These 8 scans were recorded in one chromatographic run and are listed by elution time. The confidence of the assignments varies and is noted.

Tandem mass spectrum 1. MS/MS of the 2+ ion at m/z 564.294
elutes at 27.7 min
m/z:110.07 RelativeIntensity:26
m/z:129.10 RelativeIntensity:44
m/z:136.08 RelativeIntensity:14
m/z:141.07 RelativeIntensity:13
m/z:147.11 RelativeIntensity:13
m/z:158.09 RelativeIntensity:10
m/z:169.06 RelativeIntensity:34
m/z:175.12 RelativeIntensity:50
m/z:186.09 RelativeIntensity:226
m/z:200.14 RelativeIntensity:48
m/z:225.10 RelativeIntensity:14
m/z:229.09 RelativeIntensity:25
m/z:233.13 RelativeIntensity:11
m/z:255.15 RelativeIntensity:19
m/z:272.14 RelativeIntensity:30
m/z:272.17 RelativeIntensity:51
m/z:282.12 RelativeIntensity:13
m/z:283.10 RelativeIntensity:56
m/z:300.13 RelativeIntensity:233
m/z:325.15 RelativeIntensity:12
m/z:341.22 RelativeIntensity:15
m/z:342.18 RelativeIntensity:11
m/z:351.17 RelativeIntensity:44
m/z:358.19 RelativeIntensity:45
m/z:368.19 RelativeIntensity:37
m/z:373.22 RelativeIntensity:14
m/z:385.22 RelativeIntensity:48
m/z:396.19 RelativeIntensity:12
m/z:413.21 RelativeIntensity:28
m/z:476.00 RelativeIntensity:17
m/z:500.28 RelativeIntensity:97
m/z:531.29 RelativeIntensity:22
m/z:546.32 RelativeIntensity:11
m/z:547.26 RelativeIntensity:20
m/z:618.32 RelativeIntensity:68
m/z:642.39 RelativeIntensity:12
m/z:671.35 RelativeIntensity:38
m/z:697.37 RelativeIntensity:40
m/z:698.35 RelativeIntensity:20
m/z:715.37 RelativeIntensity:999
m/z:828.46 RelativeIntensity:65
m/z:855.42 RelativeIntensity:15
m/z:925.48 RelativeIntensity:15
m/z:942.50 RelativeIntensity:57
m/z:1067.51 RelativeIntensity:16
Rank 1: ANNLPSSATPR (firm)
Calculated monoisotopic mass: 1126.5731 Da
Precursor neutral mass: 1126.573 Da
Ions assigned:
ion	m/z
y1	175.12
y2	272.17
y3	373.22
y5	531.29
y6	618.32
y7	715.37
y7^2+	358.19
y8	828.46
y9	942.50
b2	186.09
b3	300.13
b4	413.21
y2-17	255.15
y7-18	697.37
y7-17	698.35
y9-17	925.48
b2-17	169.06
b3-18	282.12
b3-17	283.10
b4-17	396.19
a2	158.09
a3	272.14
a4	385.22
int(NN)	229.09
int(NNL)	342.18

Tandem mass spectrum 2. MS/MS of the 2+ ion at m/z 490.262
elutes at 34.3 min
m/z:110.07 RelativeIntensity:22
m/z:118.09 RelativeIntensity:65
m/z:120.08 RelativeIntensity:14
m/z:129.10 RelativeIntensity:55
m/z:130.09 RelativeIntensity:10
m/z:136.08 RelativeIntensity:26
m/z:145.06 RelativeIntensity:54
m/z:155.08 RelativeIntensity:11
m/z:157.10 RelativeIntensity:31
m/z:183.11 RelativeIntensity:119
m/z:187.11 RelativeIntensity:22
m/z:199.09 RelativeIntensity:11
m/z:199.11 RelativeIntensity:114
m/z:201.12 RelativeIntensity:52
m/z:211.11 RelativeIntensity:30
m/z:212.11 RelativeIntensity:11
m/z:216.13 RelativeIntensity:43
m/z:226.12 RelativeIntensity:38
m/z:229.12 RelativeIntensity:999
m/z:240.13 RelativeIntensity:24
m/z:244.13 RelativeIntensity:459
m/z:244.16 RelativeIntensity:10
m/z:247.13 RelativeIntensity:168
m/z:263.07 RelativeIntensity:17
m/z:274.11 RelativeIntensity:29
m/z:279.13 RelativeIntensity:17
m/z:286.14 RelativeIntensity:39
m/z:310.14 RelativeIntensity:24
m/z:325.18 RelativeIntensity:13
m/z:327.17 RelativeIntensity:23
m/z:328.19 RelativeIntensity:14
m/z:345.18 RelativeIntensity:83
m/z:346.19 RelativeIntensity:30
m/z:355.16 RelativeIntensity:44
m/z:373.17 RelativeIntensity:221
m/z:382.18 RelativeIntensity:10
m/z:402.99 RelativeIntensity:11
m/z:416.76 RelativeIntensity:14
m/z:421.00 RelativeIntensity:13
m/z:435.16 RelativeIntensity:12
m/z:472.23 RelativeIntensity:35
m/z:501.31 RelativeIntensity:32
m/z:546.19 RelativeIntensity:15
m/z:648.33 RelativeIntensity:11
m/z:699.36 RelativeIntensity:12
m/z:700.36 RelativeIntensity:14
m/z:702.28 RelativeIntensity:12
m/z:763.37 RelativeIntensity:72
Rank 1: KTVTAM[+15.9949]DVV (fair)
Precursor neutral mass: 978.509 Da
Ions assigned:
ion	m/z
y1	118.09
b5	501.31
b6	648.33
b7	763.37
b7^2+	382.18
b7-64	699.36

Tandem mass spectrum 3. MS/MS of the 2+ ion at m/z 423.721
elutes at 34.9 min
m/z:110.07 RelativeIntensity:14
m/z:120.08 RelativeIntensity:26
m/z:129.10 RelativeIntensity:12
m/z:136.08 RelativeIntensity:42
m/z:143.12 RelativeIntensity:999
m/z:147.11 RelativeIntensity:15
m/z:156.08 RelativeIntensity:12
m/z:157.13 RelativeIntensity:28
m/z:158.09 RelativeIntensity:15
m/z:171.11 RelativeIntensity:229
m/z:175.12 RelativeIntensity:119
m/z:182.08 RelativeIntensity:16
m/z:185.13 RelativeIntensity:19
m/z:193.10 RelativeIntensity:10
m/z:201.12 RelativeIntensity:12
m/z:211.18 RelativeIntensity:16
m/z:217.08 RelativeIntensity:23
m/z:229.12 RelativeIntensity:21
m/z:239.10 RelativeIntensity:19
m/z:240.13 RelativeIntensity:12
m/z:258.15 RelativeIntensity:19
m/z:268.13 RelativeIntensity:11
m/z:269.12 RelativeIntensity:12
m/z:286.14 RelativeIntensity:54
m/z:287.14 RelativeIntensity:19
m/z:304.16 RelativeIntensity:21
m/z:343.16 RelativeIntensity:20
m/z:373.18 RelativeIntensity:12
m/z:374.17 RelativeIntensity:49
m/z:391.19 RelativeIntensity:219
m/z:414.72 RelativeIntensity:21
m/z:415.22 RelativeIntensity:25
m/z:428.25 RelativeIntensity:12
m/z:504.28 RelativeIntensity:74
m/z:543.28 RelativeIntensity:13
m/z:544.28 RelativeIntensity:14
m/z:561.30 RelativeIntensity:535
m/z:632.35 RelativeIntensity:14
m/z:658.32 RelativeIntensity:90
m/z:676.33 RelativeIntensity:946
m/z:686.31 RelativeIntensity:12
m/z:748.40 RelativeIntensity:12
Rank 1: GLDGLSER (firm)
Calculated monoisotopic mass: 845.4243 Da
Precursor neutral mass: 845.427 Da
Ions assigned:
ion	m/z
y1	175.12
y2	304.16
y3	391.19
y4	504.28
y5	561.30
y6	676.33
b2	171.11
b3	286.14
b4	343.16
y1-17	158.09
y2-17	287.14
y3-17	374.17
y5-17	544.28
y6-18	658.32
b3-18	268.13
a2	143.12
a3	258.15
parent-18^2+	414.72
int(LS)	201.12
int(SE)	217.08
int(LD)	229.12

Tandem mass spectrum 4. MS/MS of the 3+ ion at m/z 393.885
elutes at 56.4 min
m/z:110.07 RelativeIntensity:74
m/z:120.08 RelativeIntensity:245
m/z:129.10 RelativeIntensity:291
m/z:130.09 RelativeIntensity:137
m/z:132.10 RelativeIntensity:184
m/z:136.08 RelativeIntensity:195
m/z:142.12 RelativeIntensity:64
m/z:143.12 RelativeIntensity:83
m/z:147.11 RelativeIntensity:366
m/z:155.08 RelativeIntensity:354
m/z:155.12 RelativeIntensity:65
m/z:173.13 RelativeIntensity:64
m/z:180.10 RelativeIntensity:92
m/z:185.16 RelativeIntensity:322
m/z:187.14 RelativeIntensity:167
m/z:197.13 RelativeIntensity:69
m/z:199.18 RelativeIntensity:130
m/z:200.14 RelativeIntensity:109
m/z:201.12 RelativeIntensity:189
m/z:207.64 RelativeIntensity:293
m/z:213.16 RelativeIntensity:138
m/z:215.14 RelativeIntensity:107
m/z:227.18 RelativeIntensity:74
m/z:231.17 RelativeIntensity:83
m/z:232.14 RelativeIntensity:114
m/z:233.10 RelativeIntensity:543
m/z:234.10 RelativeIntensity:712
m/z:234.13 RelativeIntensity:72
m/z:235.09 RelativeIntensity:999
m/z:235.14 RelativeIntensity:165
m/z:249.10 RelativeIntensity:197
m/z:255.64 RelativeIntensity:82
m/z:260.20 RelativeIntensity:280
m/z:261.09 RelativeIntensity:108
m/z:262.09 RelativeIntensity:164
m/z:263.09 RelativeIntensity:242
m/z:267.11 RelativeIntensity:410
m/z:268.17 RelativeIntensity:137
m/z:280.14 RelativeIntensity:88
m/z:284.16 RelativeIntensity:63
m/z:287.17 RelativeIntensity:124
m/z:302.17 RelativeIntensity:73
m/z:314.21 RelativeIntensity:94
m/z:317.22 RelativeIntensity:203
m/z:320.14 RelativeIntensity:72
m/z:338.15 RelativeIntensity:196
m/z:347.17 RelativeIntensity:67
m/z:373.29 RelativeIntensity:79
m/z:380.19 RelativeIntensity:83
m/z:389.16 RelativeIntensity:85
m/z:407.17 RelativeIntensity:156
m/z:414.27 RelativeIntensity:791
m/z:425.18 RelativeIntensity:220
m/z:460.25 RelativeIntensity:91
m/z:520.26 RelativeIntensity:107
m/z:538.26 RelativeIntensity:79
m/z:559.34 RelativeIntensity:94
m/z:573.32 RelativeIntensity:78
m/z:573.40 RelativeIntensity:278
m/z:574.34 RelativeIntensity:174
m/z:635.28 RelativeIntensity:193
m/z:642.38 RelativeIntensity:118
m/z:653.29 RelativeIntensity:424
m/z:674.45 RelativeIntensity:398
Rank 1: EHASIDLPGIK (firm)
Calculated monoisotopic mass: 1178.6295 Da
Precursor neutral mass: 1178.633 Da
Ions assigned:
ion	m/z
y1	147.11
y2	260.20
y3	317.22
y4	414.27
y4^2+	207.64
y6	642.38
b2	267.11
b3	338.15
b4	425.18
b5	538.26
b6	653.29
y1-18	129.10
y1-17	130.09
b2-18	249.10
b3-18	320.14
b4-18	407.17
b5-18	520.26
b6-18	635.28
int(LPG)	268.17
imm(H)	110.07

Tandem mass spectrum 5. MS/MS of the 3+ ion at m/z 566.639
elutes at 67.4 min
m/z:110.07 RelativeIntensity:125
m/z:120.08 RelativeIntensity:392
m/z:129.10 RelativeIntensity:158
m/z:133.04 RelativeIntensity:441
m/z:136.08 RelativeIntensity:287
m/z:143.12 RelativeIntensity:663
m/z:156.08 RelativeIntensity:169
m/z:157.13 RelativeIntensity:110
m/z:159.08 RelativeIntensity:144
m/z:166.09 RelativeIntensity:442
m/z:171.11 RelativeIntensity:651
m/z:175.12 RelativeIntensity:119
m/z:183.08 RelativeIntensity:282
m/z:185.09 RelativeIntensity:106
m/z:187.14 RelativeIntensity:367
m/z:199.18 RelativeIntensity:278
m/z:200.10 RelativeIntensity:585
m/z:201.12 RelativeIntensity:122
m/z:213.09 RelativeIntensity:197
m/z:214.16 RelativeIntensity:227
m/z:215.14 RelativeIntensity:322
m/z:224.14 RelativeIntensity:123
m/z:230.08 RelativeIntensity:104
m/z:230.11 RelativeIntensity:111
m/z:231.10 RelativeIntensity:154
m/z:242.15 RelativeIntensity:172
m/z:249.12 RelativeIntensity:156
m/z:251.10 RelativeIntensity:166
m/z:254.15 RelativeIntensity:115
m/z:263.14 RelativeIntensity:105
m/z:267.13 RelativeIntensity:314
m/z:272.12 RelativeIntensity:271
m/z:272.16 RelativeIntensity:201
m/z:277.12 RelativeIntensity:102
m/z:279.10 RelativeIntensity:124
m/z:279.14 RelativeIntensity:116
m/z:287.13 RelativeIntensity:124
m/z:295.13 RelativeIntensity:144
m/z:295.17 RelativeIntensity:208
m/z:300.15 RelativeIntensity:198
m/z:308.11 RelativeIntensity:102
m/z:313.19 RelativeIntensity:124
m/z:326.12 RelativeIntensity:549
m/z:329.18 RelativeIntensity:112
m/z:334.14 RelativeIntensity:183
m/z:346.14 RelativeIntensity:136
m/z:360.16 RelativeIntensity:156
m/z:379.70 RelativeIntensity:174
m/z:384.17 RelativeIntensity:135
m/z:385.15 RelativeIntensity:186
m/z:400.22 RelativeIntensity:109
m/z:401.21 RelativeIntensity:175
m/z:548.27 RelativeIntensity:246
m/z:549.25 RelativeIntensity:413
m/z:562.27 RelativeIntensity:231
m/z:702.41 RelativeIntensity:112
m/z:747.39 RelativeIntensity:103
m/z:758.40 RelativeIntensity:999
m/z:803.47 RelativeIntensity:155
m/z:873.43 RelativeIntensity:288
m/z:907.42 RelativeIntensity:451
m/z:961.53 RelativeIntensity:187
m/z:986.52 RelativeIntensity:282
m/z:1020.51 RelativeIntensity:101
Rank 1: AQIATGGIIDPVYSHR (good)
Calculated monoisotopic mass: 1696.8897 Da
Precursor neutral mass: 1696.895 Da
Ions assigned:
ion	m/z
y1	175.12
y4	562.27
y6	758.40
y6^2+	379.70
y7	873.43
y8	986.52
b2	200.10
b3	313.19
b2-17	183.08
int(ATG)	230.11
int(ATGG)	287.13
int(TGGI)	329.18
imm(H)	110.07
imm(Y)	136.08

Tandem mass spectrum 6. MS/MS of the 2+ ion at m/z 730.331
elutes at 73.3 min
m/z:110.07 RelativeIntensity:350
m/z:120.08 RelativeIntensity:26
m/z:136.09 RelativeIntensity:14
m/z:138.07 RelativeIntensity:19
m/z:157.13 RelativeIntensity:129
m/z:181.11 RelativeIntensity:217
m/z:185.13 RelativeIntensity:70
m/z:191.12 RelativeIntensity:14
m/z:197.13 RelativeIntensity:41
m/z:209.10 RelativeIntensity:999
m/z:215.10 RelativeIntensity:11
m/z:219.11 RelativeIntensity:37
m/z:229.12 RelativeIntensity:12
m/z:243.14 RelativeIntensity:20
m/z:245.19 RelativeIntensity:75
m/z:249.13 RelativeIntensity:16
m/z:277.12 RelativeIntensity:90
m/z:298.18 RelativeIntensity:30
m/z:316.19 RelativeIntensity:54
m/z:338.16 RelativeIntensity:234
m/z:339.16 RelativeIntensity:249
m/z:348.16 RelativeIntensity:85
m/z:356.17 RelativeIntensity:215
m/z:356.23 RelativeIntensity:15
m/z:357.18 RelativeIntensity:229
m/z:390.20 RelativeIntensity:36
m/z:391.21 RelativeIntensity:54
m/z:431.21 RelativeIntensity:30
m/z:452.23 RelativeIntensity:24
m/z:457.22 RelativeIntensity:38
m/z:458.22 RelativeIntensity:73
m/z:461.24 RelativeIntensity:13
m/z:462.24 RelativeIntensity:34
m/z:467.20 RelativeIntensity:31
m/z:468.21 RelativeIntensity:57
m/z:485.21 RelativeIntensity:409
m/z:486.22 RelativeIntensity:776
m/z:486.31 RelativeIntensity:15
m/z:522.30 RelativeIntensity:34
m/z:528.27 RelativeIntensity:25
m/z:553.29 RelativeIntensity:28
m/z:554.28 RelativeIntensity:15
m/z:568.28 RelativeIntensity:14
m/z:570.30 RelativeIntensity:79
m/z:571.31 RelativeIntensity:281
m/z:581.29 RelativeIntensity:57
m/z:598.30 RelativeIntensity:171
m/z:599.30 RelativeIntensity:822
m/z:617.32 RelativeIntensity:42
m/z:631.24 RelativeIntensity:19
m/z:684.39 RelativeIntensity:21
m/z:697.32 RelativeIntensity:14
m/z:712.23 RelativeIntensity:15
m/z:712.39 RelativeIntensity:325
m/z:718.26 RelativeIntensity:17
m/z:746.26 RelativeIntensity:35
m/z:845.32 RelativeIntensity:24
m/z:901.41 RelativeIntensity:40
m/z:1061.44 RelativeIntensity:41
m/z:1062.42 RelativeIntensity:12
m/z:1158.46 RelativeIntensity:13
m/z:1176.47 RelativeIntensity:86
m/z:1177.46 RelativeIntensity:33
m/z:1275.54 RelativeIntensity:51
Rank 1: AIVDC[+57.0215]GFEHPSEV (good)
Calculated monoisotopic mass: 1458.6449 Da
Precursor neutral mass: 1458.647 Da
Ions assigned:
ion	m/z
y4	431.21
y5	568.28
y6	697.32
y8	901.41
y9	1061.44
y10	1176.47
y11	1275.54
b2	185.13
y2-18	229.12
y10-18	1158.46
a2	157.13
imm(H)	110.07
imm(F)	120.08

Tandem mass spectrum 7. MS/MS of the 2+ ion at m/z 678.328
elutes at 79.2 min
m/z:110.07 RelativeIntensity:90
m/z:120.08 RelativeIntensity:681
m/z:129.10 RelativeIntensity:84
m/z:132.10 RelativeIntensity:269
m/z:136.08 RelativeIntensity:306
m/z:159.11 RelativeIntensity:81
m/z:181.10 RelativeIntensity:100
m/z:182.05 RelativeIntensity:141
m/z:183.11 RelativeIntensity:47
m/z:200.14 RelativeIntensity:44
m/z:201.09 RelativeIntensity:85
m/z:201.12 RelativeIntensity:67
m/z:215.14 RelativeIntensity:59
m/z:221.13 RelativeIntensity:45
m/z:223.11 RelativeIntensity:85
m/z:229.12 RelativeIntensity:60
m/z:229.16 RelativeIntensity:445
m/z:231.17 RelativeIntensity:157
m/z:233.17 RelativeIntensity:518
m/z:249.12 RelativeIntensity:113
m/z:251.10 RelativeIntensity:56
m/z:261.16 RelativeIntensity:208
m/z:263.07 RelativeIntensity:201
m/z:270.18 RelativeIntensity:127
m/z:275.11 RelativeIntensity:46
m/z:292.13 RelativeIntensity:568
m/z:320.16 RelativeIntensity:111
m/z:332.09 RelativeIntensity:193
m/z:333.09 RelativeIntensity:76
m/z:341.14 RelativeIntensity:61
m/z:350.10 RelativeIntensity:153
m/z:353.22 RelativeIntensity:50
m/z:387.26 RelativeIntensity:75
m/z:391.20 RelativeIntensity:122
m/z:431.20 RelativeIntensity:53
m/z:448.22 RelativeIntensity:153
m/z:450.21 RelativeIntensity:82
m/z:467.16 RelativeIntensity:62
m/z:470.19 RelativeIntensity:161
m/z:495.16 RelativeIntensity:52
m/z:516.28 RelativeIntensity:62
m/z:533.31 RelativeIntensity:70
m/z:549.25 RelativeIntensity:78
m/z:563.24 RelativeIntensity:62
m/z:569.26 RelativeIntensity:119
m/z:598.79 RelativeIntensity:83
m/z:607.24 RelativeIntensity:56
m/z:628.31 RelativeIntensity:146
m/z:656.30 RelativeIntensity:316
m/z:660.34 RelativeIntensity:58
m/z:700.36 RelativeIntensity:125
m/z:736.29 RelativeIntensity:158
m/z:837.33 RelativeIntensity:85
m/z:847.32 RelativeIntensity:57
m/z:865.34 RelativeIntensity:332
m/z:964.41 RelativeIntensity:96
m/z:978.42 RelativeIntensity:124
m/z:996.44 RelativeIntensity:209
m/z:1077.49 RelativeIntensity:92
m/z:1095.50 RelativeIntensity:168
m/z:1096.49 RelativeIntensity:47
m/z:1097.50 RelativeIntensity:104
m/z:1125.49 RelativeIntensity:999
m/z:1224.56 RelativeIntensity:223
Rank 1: FLEEHPGGEEVL (fair)
Precursor neutral mass: 1354.641 Da
Ions assigned:
ion	m/z
y1	132.10
y2	231.17
y7	700.36
y10	1095.50
b2	261.16
b5	656.30
b9	996.44
b10	1125.49
b11	1224.56
y10-18	1077.49
a2	233.17
a5	628.31
int(PGGE)	341.14
int(PGGEE)	470.19
int(PGGEEV)	569.26
imm(H)	110.07
imm(F)	120.08

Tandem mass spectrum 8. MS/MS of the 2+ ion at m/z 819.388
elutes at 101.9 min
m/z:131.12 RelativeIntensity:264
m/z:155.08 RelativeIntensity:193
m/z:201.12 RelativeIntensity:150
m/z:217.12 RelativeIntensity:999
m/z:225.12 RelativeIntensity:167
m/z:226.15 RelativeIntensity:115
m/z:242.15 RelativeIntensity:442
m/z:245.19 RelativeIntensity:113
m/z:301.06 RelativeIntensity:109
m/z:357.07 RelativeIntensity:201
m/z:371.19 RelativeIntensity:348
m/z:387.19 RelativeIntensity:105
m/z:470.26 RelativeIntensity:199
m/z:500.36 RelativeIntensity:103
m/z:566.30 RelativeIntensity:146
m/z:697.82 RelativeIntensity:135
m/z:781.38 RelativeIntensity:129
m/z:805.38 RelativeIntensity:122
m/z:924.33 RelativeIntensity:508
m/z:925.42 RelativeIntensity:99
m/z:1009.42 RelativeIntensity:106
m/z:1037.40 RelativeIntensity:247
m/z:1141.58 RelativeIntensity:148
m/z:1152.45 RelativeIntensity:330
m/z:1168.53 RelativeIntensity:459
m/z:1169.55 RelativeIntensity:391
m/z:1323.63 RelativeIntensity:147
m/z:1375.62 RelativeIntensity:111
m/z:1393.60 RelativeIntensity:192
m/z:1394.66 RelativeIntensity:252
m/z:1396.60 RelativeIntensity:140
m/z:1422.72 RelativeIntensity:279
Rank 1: LQEVPHEGPMC[+57.0215]DLL (tentative); alternatively IQEVPHEGPMC[+57.0215]DLL (tentative)
I/L variants: identical fragment masses.
Precursor neutral mass: 1636.761 Da
Ions assigned under the best match:
ion	m/z
y2	245.19
y7	805.38
y10	1168.53
b2	242.15
b3	371.19
b4	470.26
b12	1393.60
b2-17	225.12

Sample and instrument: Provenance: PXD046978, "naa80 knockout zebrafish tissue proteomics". The sample derives from Danio rerio. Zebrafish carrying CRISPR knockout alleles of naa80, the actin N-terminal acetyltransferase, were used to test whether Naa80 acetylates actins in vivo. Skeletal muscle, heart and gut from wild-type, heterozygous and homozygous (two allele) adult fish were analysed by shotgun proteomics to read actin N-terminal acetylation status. The sample: material: gut; genotype: wild type. Proteins were subjected to digestion with trypsin. Fragment spectra were generated by HCD and measured on Orbitrap Exploris 480.